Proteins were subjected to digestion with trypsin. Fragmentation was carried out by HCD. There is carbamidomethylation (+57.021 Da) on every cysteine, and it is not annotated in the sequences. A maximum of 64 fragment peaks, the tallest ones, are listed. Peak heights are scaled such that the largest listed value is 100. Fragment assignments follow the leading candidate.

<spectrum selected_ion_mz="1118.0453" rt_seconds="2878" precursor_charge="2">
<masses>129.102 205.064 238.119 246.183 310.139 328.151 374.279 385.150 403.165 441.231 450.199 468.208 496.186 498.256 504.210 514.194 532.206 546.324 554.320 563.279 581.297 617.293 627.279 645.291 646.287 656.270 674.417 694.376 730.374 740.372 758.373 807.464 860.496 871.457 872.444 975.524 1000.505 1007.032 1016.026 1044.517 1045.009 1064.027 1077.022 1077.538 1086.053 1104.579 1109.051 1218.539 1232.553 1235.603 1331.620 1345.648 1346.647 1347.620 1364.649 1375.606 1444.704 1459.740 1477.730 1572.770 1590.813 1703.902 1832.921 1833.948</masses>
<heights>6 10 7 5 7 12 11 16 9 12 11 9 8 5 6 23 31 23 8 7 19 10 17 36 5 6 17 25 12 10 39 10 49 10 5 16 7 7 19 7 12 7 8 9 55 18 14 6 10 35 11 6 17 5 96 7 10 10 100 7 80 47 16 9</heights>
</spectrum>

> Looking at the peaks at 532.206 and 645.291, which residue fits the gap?
Observed 113.085, residue mass 113.084, matched to leucine or isoleucine (L/I).

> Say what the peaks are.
{"246.183": "y(2) +VK", "374.279": "y(3) +K", "546.324": "y(5) +GD", "674.417": "y(6) +K", "860.496": "y(7) +W", "975.524": "y(8) +D", "1104.579": "y(9) +E", "1235.603": "y(10) +M", "1364.649": "y(11) +E", "1477.730": "y(12) +I", "1590.813": "y(13) +L", "1703.902": "y(14) +L", "1832.921": "y(15) +E", "1016.026": "y(17)++ +PT", "205.064": "b(2) +M(+15.99)G", "403.165": "b(4) +PT", "532.206": "b(5) +E", "645.291": "b(6) +L", "758.373": "b(7) +L", "871.457": "b(8) +I", "1000.505": "b(9) +E", "1375.606": "b(12) +MED", "1045.009": "b(18)++", "129.102": "y(1)-H2O", "1346.647": "y(11)-H2O", "1347.620": "y(11)-NH3", "1459.740": "y(12)-H2O", "730.374": "y(12)-H2O++", "1007.032": "y(17)-H2O++", "238.119": "b(3)-CH4SO", "385.150": "b(4)-H2O", "468.208": "b(5)-CH4SO", "514.194": "b(5)-H2O", "627.279": "b(6)-H2O", "694.376": "b(7)-CH4SO", "740.372": "b(7)-H2O", "807.464": "b(8)-CH4SO", "504.210": "a(5)", "617.293": "a(6)", "1086.053": "parent-CH4SO++", "1109.051": "parent-H2O++", "310.139": "internal PTE-H2O", "328.151": "internal PTE", "441.231": "internal PTEL", "554.320": "internal PTELL"}

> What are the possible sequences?
M(+15.99)GPTELLIEMEDWKGDKVK
Match probability: 90%
Alternatives: none close

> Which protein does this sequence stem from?
Fibrinogen beta chain (FGB, P02675), residues 335 to 353.

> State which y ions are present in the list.
y2, y3, y5, y6, y7, y8, y9, y10, y11, y12, y13, y14, y15 and y17.

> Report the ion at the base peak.
The annotation at m/z 1477.730 is y(12), which stands for the last 12 residues (IEMEDWKGDKVK), charge 1+.